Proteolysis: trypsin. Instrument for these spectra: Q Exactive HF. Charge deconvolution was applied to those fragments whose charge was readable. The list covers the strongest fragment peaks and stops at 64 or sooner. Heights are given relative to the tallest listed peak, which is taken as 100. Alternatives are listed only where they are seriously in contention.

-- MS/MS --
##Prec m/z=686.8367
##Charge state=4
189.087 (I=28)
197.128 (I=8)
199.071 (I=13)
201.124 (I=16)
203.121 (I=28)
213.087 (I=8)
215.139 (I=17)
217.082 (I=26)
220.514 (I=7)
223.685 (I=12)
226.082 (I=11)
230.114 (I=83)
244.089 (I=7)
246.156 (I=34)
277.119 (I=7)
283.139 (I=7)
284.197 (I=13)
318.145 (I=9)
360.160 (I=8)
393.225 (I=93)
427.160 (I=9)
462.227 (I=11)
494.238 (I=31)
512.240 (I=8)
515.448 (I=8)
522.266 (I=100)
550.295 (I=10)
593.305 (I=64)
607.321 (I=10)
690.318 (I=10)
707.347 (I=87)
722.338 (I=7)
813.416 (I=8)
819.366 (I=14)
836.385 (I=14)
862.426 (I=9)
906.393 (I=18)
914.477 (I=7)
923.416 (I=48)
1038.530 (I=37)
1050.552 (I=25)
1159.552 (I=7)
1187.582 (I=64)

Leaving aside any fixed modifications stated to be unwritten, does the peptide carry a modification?
Nope.

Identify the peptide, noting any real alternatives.
#1 IAVEHGAQMIHPGYGFLSENAEFAR (99%)

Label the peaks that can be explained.
y2 +AR 246.156; y3 +F 393.225; y4 +E 522.266; y5 +A 593.305; y6 +N 707.347; y7 +E 836.385; y8 +S 923.416; b3 +IAV 284.197; b5 +EH 550.295; b6 +G 607.321; b10 1050.552; b11 +H 1187.582; y6-NH3 690.318; y7-NH3 819.366; y8-NH3 906.393; y13-NH3(2+) 722.338; int SE-CO 189.087; int SE-H2O 199.071; int LS 201.124; int SE 217.082; int EF 277.119; int PGY 318.145

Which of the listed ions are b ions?
b3, b5, b6, b10 and b11.